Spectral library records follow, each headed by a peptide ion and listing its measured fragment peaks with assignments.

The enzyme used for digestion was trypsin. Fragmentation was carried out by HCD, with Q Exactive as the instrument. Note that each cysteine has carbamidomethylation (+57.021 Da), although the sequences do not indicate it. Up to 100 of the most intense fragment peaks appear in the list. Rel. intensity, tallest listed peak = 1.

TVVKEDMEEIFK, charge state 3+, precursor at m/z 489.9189
102.055|0.065 imm. E
104.053|0.145 imm. M
110.071|0.073
110.097|0.019
120.081|0.260 imm. F
128.107|0.085
129.066|0.112
129.102|0.969 y1-H2O
130.086|0.139 y1-NH3
136.076|0.040
143.118|0.110
147.113|0.269 y1
155.118|0.051
171.113|0.040
171.149|0.044
173.128|1.000 a2
175.119|0.077
176.107|0.022
181.133|0.023
183.113|0.020 b2-H2O
187.144|0.028
195.087|0.020
195.113|0.019
197.128|0.242
199.180|0.062
201.123|0.233 b2
211.144|0.019
214.154|0.022
215.139|0.173
216.098|0.023
217.133|0.022
221.128|0.033
225.123|0.050
227.175|0.032
228.170|0.079
229.118|0.025
229.154|0.021
231.113|0.029
237.123|0.063
240.134|0.025
242.149|0.113
243.134|0.056
249.123|0.025
249.159|0.020
251.150|0.033
259.092|0.043
276.170|0.054 y2-H2O
286.139|0.025
294.181|0.330 y2
317.189|0.059
322.679|0.041
323.146|0.048
331.192|0.100
340.149|0.023
344.196|0.023
346.176|0.024
357.213|0.023 VKE internal
365.715|0.082
373.172|0.019 KED internal
389.250|0.046
390.132|0.020 MEE internal
395.228|0.095
407.264|0.057 y3
421.254|0.024
472.240|0.029 VKED internal
478.275|0.026
492.245|0.030
495.304|0.045
496.275|0.091
505.159|0.041 EDME internal
505.272|0.050
509.271|0.118
518.298|0.021 y4-H2O
527.282|0.029
536.314|0.086
576.268|0.028 y9-NH3(2+)
576.768|0.028 y9-NH3(2+) iso1
584.781|0.126 y9(2+)
606.335|0.157
618.356|0.034
622.356|0.039
625.318|0.153
633.371|0.336
634.203|0.035
634.314|0.048 y10(2+)
638.329|0.033
647.338|0.020 y5-H2O
665.347|0.053 y5
672.357|0.032 b6
709.380|0.020
730.423|0.118
737.379|0.223
738.402|0.367
796.391|0.037 y6
851.483|0.033
908.507|0.048
911.414|0.057 y7
1022.452|0.051 y8-H2O
1040.459|0.178 y8
1168.552|0.026 y9
Assignment confidence: almost certain

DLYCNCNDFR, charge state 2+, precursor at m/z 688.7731
101.071|0.024
102.055|0.030
109.485|0.011
110.072|0.072
112.087|0.021 imm. R-NH3
119.049|0.037
120.081|0.103 imm. F
129.102|0.194
130.086|0.042
133.043|0.087 imm. C(cam)
136.076|1.000 imm. Y
138.092|0.010
141.102|0.035
147.113|0.074
156.102|0.021
157.097|0.017
157.134|0.141
158.092|0.011 y1-NH3
159.077|0.020
171.113|0.025
173.128|0.025
175.119|0.168 y1
181.097|0.158
183.113|0.051
185.092|0.022
185.129|0.095
185.165|0.019
201.087|0.022
201.123|0.632 a2
207.112|0.044
216.098|0.034
218.150|0.029
229.118|0.251 b2
230.081|0.021
233.165|0.035
249.160|0.024
256.165|0.039
258.145|0.010
261.090|0.037
261.159|0.017
275.081|0.040 CN internal
286.151|0.018
287.138|0.011
296.106|0.029 YC-CO internal
305.161|0.020 y2-NH3
307.075|0.024
318.129|0.023
322.168|0.011
322.187|0.375 y2
324.101|0.059 YC internal
347.161|0.026
371.157|0.036
390.108|0.018 CND internal
392.181|0.039 b3
408.159|0.027
437.213|0.035 y3
484.672|0.037 y7-NH3(2+)
493.186|0.035 y7(2+)
530.246|0.021
545.306|0.011
551.256|0.052 y4
566.201|0.016 y8-NH3(2+)
574.717|0.024 y8(2+)
598.392|0.031
613.300|0.024
635.873|0.022
694.261|0.022 y5-NH3
711.288|0.116 y5
808.302|0.055 y6-NH3
825.329|0.278 y6
968.336|0.055 y7-NH3
985.361|0.339 y7
988.445|0.030
996.330|0.024
1041.475|0.017
1059.481|0.044
1148.425|0.160 y8
Assignment confidence: almost certain

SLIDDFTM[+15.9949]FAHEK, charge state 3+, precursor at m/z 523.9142
110.071|0.042 imm. H
120.081|0.256 imm. F
128.107|0.044
129.102|0.065 y1-H2O
130.065|0.022
130.086|0.047 y1-NH3
136.076|0.041
143.118|0.017
147.113|0.068 y1
157.133|0.015
159.091|0.010
171.112|0.018
173.128|1.000 a2
175.119|0.027
183.113|0.050 b2-H2O
185.055|0.026
185.128|0.010
187.144|0.010
199.180|0.062 LI-CO internal
201.123|0.262 b2
203.066|0.022 DD-CO internal
209.103|0.017 AH internal
213.159|0.011
215.139|0.016
221.128|0.015 FT-CO internal
227.175|0.022 LI internal
229.118|0.085 ID internal
231.061|0.045 DD internal
231.112|0.012 FT-H2O internal
235.107|0.071 DF-CO internal
240.134|0.015
249.123|0.017 FT internal
258.144|0.059 y2-H2O
263.102|0.017 DF internal
267.108|0.048 HE internal
276.155|0.059 y2
338.146|0.017 AHE internal
344.145|0.115 IDD internal
356.171|0.022 FAH internal
378.128|0.021 DDF internal
395.203|0.014 y3-H2O
402.245|0.013
413.214|0.120 y3
440.205|0.024 y7(2+)
445.204|0.014
461.166|0.023
463.219|0.012
479.177|0.018 DDFT internal
481.740|0.012 y8-CH4SO(2+)
484.251|0.076 y4
485.215|0.015 FAHE internal
504.734|0.013 y8-H2O(2+)
513.738|0.030 y8(2+)
539.253|0.011 y9-CH4SO(2+)
540.255|0.013
571.251|0.021 y9(2+)
571.753|0.024 y9(2+) iso1
587.761|0.013
596.766|0.030 y10-CH4SO(2+)
628.765|0.053 y10(2+)
631.319|0.103 y5
653.307|0.010 y11-CH4SO(2+)
653.809|0.014 y11-CH4SO(2+) iso1
661.369|0.017
664.341|0.016
669.298|0.013
685.308|0.016 y11(2+)
714.355|0.060 y6-CH4SO
733.297|0.012
764.410|0.012
778.354|0.057 y6
815.403|0.094 y7-CH4SO
861.391|0.012 y7-H2O
879.401|0.103 y7
962.471|0.039 y8-CH4SO
1026.471|0.025 y8
1077.495|0.039 y9-CH4SO
1141.499|0.031 y9
1192.527|0.038 y10-CH4SO
1256.522|0.034 y10
Assignment confidence: almost certain

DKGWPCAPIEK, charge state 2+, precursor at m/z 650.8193
90.490|0.012
101.108|0.017 imm. K
102.055|0.012 imm. E
110.071|0.020
120.081|0.018
127.087|0.011
129.102|1.000 y1-H2O
130.086|0.118 y1-NH3
133.043|0.011 imm. C(cam)
136.076|0.025
141.102|0.017
143.118|0.036
147.113|0.183 y1
157.133|0.013
159.091|0.020 imm. W
167.081|0.012
171.112|0.016
173.128|0.011
175.119|0.024
183.149|0.022
184.108|0.020
186.123|0.015
187.144|0.011
196.108|0.012
197.165|0.019
198.123|0.016
199.107|0.021
199.180|0.015
201.123|0.014
204.134|0.011
209.092|0.060
211.144|0.015
214.118|0.039
216.113|0.011
225.159|0.014
226.118|0.110 b2-H2O
227.102|0.025 b2-NH3
228.134|0.018
238.118|0.018
240.134|0.023
242.186|0.059
244.109|0.019
244.129|0.082 b2
245.076|0.030
258.090|0.026
258.144|0.055 y2-H2O
260.196|0.148
266.113|0.020
272.124|0.022
276.155|0.052 y2
283.140|0.038 b3-H2O
301.150|0.054 b3
329.127|0.061 PCA internal
340.186|0.029 PIE internal
357.212|0.027
358.160|0.021
372.203|0.011 KGW internal
375.223|0.037
400.197|0.042
401.166|0.018
407.709|0.017 y7(2+)
443.238|0.013
444.172|0.023 WPC internal
459.234|0.104 a4
469.222|0.010 b4-H2O
472.204|0.023
472.287|0.012
486.256|0.018
486.291|0.152 y4
487.230|0.041 b4
490.251|0.043
537.750|0.013
539.264|0.026 PCAPI internal
557.257|0.017
557.328|0.045 y5
571.270|0.025
586.295|0.019
589.319|0.024
594.808|0.116
668.307|0.032 PCAPIE internal
703.360|0.044
717.358|0.022 y6
801.326|0.017
814.411|0.282 y7
815.346|0.015 b7
816.446|0.047
842.509|0.041
927.478|0.016
929.418|0.039
945.487|0.049
1000.488|0.017 y8
1025.486|0.013 b9
1042.503|0.048
1043.493|0.012
1057.512|0.043 y9
1060.514|0.225
1109.542|0.011
1188.609|0.015
Assignment confidence: almost certain

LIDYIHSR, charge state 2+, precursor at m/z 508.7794
72.081|0.020
84.081|0.024
86.097|1.000 imm. L/I
87.821|0.014
91.925|0.010
110.071|0.064 imm. H
129.102|0.026
136.075|0.075 imm. Y
175.119|0.070 y1
199.180|0.491 a2
200.108|0.014
201.123|0.011 ID-CO internal
225.098|0.011 HS internal
227.175|0.079 b2
229.118|0.018 ID internal
249.159|0.034 YI-CO internal
251.102|0.037 DY-CO internal
256.650|0.012 y4(2+)
262.151|0.048 y2
277.154|0.012 YI internal
279.097|0.021 DY internal
338.182|0.023 y5(2+)
342.202|0.059 b3
382.183|0.030 y3-NH3
392.181|0.018 IDY internal
395.695|0.039 y6(2+)
399.209|0.102 y3
452.237|0.029 y7(2+)
512.294|0.084 y4
529.238|0.013 DYIH internal
675.356|0.128 y5
677.336|0.019
741.333|0.020
773.359|0.022 y6-NH3
790.382|0.321 y6
903.466|0.033 y7
Assignment confidence: almost certain